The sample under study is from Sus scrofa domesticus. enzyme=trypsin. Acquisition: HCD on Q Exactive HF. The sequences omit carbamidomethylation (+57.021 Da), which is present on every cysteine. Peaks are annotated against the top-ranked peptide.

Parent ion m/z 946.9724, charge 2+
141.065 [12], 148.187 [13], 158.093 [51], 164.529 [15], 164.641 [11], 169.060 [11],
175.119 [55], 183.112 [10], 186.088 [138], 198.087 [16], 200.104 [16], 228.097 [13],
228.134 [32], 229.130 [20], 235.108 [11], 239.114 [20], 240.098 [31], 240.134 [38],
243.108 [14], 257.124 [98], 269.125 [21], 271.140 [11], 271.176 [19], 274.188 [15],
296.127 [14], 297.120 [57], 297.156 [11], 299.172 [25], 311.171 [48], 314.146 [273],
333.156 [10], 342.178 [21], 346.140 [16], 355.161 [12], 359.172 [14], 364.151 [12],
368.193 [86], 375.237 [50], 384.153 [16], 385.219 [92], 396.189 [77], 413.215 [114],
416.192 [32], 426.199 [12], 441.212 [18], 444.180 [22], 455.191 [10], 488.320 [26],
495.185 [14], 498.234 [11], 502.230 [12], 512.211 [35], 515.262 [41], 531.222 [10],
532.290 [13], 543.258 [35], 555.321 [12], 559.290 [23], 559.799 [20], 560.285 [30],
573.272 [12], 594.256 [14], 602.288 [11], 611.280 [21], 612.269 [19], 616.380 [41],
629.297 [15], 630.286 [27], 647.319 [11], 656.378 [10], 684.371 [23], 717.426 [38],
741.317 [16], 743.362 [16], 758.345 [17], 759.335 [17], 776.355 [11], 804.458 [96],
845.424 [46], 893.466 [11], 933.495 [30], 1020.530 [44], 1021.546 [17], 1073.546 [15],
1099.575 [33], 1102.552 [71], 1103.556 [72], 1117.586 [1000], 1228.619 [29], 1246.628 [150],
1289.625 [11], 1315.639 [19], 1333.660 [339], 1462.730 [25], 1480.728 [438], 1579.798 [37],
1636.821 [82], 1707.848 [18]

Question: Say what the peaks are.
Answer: a2 at 158.093 | b2-NH3 at 169.060 | y1 at 175.119 | b2 at 186.088 | int(AAG) at 200.104 | int(AGV) at 228.134 | a3 at 229.130 | int(FS) at 235.108 | b3-H2O at 239.114 | b3-NH3 at 240.098 | b3 at 257.124 | y2 at 274.188 | b4-NH3 at 297.120 | int(AAGV) at 299.172 | b4 at 314.146 | int(FSE-H2O) at 346.140 | int(FSE) at 364.151 | y3 at 375.237 | a5 at 385.219 | b5-NH3 at 396.189 | b5 at 413.215 | y4 at 488.320 | a6 at 532.290 | b6-NH3 at 543.258 | b6 at 560.285 | y6 at 616.380 | b7-NH3 at 630.286 | b7 at 647.319 | y7 at 717.426 | b8-H2O at 758.345 | b8-NH3 at 759.335 | b8 at 776.355 | y8 at 804.458 | y17-H2O(2+) at 845.424 | y9 at 933.495 | y10 at 1020.530 | y11-H2O at 1099.575 | y11 at 1117.586 | y12-H2O at 1228.619 | y12 at 1246.628 | y13-H2O at 1315.639 | y13 at 1333.660 | y14-H2O at 1462.730 | y14 at 1480.728 | y15 at 1579.798 | y16 at 1636.821 | y17 at 1707.848

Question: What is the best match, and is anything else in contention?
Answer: NAAGVFSEPSESTGAITVR - 0.99

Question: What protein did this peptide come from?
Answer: Titin (A0A480SN35), residues 17292 to 17310; number of other genes with the same peptide: 19.